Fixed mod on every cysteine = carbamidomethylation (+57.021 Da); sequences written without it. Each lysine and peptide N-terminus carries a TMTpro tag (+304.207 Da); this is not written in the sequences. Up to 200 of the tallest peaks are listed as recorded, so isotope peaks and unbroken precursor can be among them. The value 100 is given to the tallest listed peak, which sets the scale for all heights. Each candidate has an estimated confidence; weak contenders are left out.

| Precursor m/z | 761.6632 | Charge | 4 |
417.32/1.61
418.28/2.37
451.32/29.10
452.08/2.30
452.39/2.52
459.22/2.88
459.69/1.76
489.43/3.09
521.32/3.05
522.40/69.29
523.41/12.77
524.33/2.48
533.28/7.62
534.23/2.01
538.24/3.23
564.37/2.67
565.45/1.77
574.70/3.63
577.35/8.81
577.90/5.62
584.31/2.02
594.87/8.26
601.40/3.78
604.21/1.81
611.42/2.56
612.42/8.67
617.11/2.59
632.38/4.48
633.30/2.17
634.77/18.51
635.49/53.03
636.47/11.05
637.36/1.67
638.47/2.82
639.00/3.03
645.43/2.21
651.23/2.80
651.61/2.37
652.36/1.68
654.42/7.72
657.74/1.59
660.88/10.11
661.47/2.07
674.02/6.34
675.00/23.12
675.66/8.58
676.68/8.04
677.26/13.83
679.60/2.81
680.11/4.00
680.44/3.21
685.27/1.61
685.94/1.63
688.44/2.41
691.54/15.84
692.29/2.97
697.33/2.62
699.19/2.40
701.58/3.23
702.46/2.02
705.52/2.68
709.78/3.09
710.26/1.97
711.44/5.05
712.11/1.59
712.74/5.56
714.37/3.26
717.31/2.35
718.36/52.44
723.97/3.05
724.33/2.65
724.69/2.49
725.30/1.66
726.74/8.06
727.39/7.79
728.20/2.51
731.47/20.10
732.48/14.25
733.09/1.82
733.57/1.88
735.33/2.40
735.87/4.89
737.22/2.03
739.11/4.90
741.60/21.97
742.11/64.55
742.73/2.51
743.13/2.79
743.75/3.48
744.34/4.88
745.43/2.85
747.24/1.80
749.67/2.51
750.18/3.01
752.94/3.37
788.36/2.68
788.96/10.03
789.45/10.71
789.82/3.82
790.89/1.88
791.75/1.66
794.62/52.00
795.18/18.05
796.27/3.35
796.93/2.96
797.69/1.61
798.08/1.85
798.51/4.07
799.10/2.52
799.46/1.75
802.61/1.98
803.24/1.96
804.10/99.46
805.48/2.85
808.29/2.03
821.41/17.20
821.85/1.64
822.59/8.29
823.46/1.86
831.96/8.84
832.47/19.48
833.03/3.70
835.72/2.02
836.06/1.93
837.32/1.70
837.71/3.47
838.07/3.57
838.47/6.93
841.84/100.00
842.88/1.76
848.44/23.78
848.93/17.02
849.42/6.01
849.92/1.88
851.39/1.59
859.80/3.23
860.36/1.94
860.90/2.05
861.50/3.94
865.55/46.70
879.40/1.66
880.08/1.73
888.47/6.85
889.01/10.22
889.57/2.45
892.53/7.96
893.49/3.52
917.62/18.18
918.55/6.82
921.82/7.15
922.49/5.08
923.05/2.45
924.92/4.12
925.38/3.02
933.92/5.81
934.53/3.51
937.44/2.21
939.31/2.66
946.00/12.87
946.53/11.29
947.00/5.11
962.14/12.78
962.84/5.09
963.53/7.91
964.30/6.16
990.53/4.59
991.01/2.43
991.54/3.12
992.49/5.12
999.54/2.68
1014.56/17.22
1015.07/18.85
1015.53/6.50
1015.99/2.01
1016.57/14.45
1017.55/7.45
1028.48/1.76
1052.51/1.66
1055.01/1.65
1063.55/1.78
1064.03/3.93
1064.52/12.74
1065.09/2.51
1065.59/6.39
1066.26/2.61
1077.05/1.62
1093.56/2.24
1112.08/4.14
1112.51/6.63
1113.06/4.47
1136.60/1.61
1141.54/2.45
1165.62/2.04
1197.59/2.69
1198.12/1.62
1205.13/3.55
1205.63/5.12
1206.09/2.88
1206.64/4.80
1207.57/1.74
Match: LDVVWVHDIAQDFHGDAWLAK (confident)
Cleavages seen: 14 of 20
Source protein: D-threo-aldose 1-dehydrogenase (KY5_0078, A0A291Q0S1)
Location: 133-153
Neutral mass: 3042.624 Da
Stretches of unproven order: D2-V3, A10-D12, F13-D16
Marked peaks: b1 418.28, y1 451.32, y2 522.40, y2 M+1 523.41, b7 2+ 577.35, b3 632.38, b3 M+1 633.30, b8 2+ 634.77, y3 635.49, y3 M+1 636.47, y9 2+ 675.00, b9 2+ 691.54, b16 3+ or b10-H2O 2+ 718.36, b4 731.47, b17 3+ 742.11, y4 821.41, y12 2+ 831.96, b19 3+ 841.84, b12 2+ 848.44, b20 3+ 865.55, y5 892.53, y5 M+1 893.49, b5 917.62, b5 M+1 918.55, y14 2+ 946.00, y15 2+ 1014.56, b6 1016.57, b6 M+1 1017.55, y7 or y16 2+ 1064.52

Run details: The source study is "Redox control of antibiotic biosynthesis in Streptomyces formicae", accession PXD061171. The sample was prepared from Streptomyces formicae. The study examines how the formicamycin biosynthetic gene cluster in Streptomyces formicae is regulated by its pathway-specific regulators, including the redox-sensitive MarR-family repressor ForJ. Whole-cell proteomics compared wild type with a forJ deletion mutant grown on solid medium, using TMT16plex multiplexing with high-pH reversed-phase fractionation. Sample details: material: whole-cell biomass; medium: SFM agar; time: 5 days growth. Digested with trypsin. Fragmentation by CID; spectra measured on Orbitrap Eclipse. Low-resolution MS/MS; allow 0.5 m/z on fragment masses.